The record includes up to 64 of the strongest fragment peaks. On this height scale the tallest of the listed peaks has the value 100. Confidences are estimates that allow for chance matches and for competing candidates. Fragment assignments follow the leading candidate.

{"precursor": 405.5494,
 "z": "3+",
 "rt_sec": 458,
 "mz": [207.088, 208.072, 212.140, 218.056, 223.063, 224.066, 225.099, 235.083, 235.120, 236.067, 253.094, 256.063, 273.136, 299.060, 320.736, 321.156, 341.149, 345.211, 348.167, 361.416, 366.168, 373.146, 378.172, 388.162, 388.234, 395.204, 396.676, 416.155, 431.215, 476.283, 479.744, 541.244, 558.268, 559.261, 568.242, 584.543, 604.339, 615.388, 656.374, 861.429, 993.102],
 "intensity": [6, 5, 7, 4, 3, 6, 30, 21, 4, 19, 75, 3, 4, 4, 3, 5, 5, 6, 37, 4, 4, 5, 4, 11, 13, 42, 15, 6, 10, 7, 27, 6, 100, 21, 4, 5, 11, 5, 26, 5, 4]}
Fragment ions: 431.215 y7^2; 476.283 y3; 479.744 y8^2; 604.339 y5; 861.429 y7
Assignment: AGKPPC(+57.02)GATK(+72.02)R
Probability correct: 0.35
Measured neutral mass: 1213.626 Da

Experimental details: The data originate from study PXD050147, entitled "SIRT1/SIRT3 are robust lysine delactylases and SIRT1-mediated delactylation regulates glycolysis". In terms of species, the sample is from Homo sapiens. Experimental condition: strain: HepG2; material: cells; health: hepatoblastoma; genotype: wild type; extract: lysine lactylation peptide enrichment (pan anti-Kla). Digestion of the proteins employed trypsin. Mass spectrometer Q Exactive HF, fragmentation HCD.